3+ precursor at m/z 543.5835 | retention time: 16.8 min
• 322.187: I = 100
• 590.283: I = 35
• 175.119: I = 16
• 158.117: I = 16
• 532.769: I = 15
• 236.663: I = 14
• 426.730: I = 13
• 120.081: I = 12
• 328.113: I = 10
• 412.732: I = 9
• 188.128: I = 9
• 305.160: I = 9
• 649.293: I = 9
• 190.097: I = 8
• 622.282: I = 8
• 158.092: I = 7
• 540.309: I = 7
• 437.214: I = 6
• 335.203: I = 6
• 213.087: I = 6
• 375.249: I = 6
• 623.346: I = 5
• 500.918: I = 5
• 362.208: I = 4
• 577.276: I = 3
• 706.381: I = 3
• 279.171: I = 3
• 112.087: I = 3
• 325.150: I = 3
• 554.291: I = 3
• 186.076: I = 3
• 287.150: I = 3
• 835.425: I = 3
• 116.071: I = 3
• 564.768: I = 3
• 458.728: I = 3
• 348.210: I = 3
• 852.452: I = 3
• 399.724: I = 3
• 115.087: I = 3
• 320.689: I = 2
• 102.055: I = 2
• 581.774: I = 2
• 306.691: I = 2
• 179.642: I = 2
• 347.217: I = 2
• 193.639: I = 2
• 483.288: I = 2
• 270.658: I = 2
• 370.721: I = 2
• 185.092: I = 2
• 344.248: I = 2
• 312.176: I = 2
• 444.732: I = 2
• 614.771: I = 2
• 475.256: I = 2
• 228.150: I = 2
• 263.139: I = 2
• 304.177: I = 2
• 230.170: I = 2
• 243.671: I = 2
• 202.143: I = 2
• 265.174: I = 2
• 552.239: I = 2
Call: (+229.16)-RNGM(+15.99)M(+15.99)EPDDFR [99%]
PTMs: a TMT 6/10/11-plex tag on the N-terminus, oxidation on M4 and oxidation on M5
Precursor mass error: +0.1 ppm
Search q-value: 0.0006
Taxon: Mus musculus
Order not shown by the fragments: N2-G3, M4-E6
Labelled peaks:
102.055 → E immonium
112.087 → R-NH3 immonium
120.081 → F immonium
158.092 → y1-NH3
175.119 → y1
185.092 → internal-PD-CO
193.639 → b1 2+
213.087 → internal-PD
230.170 → whole tag
270.658 → b3-NH3 2+
279.171 → b3 2+
304.177 → y2-H2O
305.160 → y2-NH3
322.187 → y2
325.150 → y5 2+
328.113 → internal-PDD
437.214 → y3
483.288 → b2-NH3
540.309 → b3-NH3
552.239 → y4
649.293 → y5

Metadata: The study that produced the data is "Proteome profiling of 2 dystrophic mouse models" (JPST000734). Derived from Mus musculus. Experimental condition: strain: C57BL/6 background; material: tibialis anterior muscle; health: mixed: healthy and Duchenne muscular dystrophy models; multiplexed genotypes: wild type, mdx, mdx52 (3 mice each); fraction: IEF fraction 58. The proteins underwent trypsin digestion. Fragmentation was carried out by HCD, with Q Exactive as the instrument.